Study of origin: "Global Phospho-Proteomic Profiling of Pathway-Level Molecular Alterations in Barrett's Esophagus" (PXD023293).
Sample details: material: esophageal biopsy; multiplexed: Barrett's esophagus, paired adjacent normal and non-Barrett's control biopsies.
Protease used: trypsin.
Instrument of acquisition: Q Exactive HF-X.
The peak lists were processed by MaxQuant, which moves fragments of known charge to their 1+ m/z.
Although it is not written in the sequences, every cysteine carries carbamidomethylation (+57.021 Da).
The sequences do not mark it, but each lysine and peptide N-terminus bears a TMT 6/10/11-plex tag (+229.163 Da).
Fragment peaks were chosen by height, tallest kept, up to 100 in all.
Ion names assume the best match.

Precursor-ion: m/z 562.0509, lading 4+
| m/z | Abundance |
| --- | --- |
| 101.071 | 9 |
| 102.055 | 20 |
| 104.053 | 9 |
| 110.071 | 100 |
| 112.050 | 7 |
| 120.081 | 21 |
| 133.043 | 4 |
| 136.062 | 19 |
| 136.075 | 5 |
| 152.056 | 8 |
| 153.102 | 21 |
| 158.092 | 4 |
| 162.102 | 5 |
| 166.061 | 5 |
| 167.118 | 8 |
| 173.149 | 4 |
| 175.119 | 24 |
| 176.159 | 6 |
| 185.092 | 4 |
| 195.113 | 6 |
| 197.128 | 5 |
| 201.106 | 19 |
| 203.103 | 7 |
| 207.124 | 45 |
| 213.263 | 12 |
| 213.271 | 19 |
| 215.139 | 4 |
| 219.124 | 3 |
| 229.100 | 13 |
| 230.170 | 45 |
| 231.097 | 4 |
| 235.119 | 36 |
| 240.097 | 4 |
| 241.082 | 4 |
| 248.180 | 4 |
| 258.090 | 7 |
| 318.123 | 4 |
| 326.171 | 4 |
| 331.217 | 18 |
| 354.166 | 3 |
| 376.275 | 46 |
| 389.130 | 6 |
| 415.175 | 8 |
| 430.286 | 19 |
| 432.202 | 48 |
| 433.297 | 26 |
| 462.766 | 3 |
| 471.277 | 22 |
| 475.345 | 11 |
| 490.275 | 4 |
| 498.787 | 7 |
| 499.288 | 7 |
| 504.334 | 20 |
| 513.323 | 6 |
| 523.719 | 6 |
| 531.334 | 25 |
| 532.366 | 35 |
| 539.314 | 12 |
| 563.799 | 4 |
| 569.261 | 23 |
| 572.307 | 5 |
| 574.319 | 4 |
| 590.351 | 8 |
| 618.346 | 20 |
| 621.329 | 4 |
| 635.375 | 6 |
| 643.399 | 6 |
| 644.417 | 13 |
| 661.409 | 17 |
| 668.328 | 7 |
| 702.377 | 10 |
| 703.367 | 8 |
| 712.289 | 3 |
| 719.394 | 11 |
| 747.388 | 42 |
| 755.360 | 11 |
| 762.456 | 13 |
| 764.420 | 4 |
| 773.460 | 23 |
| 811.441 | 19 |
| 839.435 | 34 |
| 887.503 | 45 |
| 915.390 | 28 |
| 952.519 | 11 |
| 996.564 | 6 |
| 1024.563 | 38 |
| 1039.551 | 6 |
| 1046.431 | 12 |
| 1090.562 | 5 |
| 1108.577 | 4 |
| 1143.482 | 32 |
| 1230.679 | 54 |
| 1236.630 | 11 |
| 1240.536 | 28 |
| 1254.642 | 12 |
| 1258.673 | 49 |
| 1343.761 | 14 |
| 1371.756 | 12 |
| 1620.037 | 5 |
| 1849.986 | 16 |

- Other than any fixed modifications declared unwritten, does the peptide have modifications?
  No, none.

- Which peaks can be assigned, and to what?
  376.28 → y1 +K
433.30 → y2 +G
504.33 → y3 +A
635.38 → y4 +M
764.42 → y5 +E
539.31 → b3 +ATH
702.38 → b4 +Y
839.44 → b5 +H
952.52 → b6 +L
1039.55 → b7 +S
563.80 → b8++ +S
1254.64 → b9 +Q
618.35 → y4-NH3
747.39 → y5-NH3
1108.58 → b8-H2O
1236.63 → b9-H2O
811.44 → a5
101.07 → imm Q
102.06 → imm E
104.05 → imm M
110.07 → imm H
136.08 → imm Y
230.17 → tag ion

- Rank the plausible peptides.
  ATHYHLSSQVQEMAGK (prob. 98%)

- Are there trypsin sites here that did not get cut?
  None were missed.

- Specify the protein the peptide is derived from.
  E3 ubiquitin-protein ligase RNF213 (RNF213, Q63HN8), residues 1208 to 1223.

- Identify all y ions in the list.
  y1, y2, y3, y4 and y5.

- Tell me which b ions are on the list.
  b3, b4, b5, b6, b7, b8 and b9.